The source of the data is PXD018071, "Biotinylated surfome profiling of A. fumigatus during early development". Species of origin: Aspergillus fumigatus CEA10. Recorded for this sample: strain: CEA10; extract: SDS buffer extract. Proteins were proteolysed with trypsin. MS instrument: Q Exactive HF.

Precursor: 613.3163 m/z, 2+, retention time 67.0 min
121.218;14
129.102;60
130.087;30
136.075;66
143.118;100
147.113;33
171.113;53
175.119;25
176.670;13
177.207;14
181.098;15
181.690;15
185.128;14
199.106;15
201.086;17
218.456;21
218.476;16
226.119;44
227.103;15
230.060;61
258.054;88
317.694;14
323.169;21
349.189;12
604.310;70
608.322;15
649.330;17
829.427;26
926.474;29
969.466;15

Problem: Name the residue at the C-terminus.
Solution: Residue: lysine (K).

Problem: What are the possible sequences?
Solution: AVEPPQPSAAMK
Reliability: 0.99

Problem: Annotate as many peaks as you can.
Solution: 143.118: a2; 604.310: y6; 129.102: y1-18; 171.113: b2; 147.113: y1; 130.087: y1-17; 926.474: y9; 829.427: y8; 323.169: internal PPQ; 349.189: y3